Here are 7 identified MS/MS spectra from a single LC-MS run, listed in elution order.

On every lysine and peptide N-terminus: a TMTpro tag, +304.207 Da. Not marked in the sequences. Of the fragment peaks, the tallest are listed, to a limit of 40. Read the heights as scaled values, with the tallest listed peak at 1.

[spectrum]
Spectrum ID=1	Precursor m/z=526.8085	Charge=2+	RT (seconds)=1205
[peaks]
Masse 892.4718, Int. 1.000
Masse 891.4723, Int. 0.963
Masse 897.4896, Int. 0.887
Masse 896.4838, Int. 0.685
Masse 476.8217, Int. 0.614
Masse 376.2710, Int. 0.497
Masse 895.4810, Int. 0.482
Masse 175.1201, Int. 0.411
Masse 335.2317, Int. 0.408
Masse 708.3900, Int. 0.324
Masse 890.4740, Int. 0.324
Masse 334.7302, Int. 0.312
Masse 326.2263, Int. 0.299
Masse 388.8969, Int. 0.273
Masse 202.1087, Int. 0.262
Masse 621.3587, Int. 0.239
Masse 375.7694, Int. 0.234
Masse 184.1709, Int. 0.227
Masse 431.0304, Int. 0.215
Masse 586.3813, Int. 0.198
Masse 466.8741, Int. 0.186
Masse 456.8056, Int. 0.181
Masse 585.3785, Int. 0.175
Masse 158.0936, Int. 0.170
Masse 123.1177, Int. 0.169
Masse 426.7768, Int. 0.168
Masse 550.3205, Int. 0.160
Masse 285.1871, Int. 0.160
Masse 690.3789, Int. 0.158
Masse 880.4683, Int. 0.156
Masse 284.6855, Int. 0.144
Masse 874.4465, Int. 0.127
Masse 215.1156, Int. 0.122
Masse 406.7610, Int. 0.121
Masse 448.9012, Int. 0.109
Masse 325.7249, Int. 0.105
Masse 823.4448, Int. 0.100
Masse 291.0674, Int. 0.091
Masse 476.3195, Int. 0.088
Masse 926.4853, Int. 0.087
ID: SSAASLGR
Conf.: fairly high
Ion assignments: 175.1201 -> y1; 708.3900 -> b5; 621.3587 -> b4; 158.0936 -> y1-NH3; 550.3205 -> b3; 690.3789 -> b5-H2O; 215.1156 -> y2-NH3

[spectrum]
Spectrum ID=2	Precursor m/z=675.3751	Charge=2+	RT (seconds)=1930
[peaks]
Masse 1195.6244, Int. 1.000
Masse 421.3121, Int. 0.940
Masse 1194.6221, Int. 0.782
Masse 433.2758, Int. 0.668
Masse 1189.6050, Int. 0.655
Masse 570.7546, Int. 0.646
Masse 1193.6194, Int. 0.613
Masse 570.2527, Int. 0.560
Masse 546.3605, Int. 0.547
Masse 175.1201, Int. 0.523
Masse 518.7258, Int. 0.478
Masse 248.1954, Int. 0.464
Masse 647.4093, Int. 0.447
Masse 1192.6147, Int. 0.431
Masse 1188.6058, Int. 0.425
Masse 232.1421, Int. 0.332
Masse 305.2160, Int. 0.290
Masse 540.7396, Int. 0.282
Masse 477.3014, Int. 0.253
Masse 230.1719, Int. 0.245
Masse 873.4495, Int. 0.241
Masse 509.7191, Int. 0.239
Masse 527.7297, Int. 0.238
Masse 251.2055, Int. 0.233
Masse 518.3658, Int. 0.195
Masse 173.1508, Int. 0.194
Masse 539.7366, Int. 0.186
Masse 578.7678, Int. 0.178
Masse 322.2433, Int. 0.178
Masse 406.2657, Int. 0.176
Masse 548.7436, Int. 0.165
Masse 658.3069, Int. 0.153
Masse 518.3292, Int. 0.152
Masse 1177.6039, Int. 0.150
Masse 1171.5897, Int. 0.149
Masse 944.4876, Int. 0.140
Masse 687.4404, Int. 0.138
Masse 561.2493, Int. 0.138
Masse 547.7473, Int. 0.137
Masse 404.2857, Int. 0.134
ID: TAPLGSTGEGR
Conf.: high
Ion assignments: 546.3605 -> a3; 175.1201 -> y1; 232.1421 -> y2; 305.2160 -> intact tag; 477.3014 -> b2; 873.4495 -> y9; 406.2657 -> b1; 944.4876 -> y10; 687.4404 -> b4

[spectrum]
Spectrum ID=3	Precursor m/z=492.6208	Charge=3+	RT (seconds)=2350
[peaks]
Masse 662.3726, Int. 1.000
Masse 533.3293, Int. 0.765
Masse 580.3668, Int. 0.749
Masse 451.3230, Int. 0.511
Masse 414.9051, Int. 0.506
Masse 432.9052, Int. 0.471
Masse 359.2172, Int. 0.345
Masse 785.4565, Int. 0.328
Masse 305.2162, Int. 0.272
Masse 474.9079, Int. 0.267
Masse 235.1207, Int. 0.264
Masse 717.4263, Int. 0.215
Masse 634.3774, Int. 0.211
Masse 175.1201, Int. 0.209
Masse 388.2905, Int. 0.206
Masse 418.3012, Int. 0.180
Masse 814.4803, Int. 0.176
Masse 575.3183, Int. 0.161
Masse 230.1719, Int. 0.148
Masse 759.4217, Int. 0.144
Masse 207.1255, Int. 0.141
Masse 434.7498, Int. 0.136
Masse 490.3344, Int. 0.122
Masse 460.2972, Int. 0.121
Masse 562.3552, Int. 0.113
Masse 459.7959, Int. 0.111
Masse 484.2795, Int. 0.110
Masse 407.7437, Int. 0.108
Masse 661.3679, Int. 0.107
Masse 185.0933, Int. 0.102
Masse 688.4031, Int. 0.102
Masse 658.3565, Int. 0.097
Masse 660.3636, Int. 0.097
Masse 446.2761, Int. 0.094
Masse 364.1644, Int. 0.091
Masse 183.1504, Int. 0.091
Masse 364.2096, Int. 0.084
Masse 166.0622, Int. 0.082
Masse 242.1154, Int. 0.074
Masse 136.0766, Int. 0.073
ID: LDEPHEK
Conf.: high
Ion assignments: 662.3726 -> b3; 533.3293 -> b2; 580.3668 -> y2; 451.3230 -> y1; 359.2172 -> y3++; 305.2162 -> intact tag; 235.1207 -> PH internal; 717.4263 -> y3; 634.3774 -> a3; 418.3012 -> b1; 814.4803 -> y4; 759.4217 -> b4; 207.1255 -> PH-CO internal; 562.3552 -> y2-H2O; 407.7437 -> y4++; 364.1644 -> EPH internal

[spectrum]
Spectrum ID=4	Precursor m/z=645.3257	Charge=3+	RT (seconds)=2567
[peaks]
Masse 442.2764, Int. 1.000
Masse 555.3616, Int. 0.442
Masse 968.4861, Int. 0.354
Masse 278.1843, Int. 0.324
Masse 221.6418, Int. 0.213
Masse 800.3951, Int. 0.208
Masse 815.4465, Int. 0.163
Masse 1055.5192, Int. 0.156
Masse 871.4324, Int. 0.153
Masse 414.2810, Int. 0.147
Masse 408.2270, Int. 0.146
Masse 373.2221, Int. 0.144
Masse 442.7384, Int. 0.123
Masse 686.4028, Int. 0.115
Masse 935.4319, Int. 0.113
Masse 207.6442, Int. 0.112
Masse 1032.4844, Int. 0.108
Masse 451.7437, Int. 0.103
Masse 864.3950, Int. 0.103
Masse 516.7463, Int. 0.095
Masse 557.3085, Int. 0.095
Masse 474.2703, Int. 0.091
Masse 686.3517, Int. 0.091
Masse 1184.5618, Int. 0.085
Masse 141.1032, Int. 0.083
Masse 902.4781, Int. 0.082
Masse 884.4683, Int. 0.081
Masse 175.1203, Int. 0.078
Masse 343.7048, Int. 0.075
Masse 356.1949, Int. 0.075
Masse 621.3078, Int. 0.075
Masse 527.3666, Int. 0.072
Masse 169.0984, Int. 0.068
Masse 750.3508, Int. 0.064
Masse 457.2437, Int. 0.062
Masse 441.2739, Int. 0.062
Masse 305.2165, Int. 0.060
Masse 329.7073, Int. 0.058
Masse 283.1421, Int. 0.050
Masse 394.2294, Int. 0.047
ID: HLMESPANEM[Oxidation]TPTR
Conf.: high
Ion assignments: 442.2764 -> b1; 555.3616 -> b2; 968.4861 -> y9-CH4SO; 278.1843 -> b2++; 221.6418 -> b1++; 800.3951 -> y7-CH4SO; 815.4465 -> b4; 1055.5192 -> y10-CH4SO; 871.4324 -> y8-CH4SO; 414.2810 -> a1; 408.2270 -> b4++; 373.2221 -> y3; 442.7384 -> b5-H2O++; 686.4028 -> b3; 935.4319 -> y8; 1032.4844 -> y9; 451.7437 -> b5++; 864.3950 -> y7; 516.7463 -> y9++; 557.3085 -> y5-CH4SO; 474.2703 -> y4; 686.3517 -> y6-CH4SO; 1184.5618 -> y11-CH4SO; 141.1032 -> PA-CO internal; 902.4781 -> b5; 884.4683 -> b5-H2O; 175.1203 -> y1; 343.7048 -> b3++; 356.1949 -> y3-NH3; 621.3078 -> y5; 527.3666 -> a2; 169.0984 -> PA internal; 750.3508 -> y6; 457.2437 -> y4-NH3; 305.2165 -> intact tag; 283.1421 -> PAN internal

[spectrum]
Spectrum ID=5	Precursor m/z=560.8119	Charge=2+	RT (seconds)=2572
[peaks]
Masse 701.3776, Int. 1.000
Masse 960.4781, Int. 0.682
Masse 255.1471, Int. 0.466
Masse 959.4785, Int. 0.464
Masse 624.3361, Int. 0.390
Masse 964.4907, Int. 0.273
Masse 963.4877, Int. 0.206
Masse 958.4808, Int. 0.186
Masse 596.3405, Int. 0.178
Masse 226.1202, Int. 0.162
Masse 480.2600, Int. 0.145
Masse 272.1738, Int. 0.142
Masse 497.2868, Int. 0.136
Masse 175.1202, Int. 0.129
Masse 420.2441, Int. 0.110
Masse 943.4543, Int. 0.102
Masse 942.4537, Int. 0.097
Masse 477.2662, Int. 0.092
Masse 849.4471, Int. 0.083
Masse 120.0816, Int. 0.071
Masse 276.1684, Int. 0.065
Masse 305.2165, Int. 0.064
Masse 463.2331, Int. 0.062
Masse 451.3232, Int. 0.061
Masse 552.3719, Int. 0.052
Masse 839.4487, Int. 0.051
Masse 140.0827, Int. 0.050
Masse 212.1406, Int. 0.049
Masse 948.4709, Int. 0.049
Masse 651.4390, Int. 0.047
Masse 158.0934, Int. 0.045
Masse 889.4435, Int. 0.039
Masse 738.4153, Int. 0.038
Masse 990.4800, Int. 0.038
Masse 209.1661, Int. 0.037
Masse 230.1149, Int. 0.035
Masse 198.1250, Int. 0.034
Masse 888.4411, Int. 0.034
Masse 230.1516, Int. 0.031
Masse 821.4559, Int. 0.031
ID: DGFPQPR
Conf.: high
Ion assignments: 701.3776 -> y6; 255.1471 -> y2-NH3; 624.3361 -> b3; 596.3405 -> a3; 226.1202 -> PQ internal; 480.2600 -> y4-NH3; 272.1738 -> y2; 497.2868 -> y4; 175.1202 -> y1; 420.2441 -> b1; 477.2662 -> b2; 849.4471 -> b5; 120.0816 -> imm F; 305.2165 -> intact tag; 158.0934 -> y1-NH3; 198.1250 -> PQ-CO internal; 821.4559 -> a5

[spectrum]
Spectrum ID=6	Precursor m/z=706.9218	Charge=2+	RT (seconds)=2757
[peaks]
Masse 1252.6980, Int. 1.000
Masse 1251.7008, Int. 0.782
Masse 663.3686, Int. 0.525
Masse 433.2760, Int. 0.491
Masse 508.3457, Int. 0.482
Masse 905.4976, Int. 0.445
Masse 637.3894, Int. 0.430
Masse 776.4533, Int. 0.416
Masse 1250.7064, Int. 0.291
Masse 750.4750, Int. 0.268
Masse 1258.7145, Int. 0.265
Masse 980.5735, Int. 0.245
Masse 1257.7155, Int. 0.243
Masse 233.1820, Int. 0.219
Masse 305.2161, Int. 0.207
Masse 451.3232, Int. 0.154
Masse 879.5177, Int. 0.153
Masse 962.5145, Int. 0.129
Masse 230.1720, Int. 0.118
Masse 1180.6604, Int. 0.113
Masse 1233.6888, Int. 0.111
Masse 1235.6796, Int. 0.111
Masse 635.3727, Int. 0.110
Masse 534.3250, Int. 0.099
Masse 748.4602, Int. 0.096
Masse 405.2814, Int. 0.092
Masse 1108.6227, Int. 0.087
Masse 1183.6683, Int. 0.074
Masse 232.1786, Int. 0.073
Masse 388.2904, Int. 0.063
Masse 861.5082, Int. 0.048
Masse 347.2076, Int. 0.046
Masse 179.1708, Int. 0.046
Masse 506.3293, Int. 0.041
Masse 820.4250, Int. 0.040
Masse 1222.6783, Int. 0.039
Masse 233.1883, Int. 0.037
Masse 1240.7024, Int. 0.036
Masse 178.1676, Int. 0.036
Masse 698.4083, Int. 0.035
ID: QTEIEGK
Conf.: high
Ion assignments: 663.3686 -> b3; 433.2760 -> b1; 508.3457 -> y2; 905.4976 -> b5; 637.3894 -> y3; 776.4533 -> b4; 750.4750 -> y4; 980.5735 -> y6; 305.2161 -> intact tag; 451.3232 -> y1; 879.5177 -> y5; 962.5145 -> b6; 635.3727 -> a3; 534.3250 -> b2; 748.4602 -> a4; 405.2814 -> a1; 861.5082 -> y5-H2O; 506.3293 -> a2; 698.4083 -> prec-NH3++

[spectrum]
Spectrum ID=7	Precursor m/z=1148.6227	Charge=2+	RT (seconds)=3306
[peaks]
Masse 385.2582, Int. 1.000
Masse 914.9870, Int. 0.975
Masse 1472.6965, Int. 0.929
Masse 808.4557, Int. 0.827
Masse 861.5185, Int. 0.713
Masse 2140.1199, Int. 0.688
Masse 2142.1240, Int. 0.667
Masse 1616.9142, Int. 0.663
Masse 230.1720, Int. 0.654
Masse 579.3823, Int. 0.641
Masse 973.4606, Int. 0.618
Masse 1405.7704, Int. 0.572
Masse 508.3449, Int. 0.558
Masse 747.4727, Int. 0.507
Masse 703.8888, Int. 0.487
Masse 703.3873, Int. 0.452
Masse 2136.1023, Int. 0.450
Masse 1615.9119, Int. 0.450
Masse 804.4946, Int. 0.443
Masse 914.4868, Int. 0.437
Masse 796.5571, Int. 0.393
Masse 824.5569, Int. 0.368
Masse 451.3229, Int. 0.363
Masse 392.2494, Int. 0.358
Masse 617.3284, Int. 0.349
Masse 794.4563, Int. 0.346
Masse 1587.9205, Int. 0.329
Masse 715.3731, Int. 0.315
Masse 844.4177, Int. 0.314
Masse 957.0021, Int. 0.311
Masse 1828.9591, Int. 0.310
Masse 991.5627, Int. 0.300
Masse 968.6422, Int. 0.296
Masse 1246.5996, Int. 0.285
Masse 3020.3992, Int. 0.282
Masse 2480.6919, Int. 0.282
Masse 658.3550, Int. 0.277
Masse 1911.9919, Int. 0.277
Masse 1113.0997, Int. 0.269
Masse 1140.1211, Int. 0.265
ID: SKPEGTEATESADLPR
Conf.: fairly high
Ion assignments: 385.2582 -> y3; 1472.6965 -> y14; 796.5571 -> a2; 824.5569 -> b2; 392.2494 -> b1; 1246.5996 -> y12; 658.3550 -> y6; 1911.9919 -> b13; 1140.1211 -> prec-NH3++

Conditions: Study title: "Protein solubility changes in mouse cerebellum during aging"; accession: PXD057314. The origin of the sample is Mus musculus. Recorded for this sample: run type: fraction series; material: cerebellum; fraction: 54. Protease: trypsin. Spectra from Orbitrap Exploris 480, fragmentation method HCD.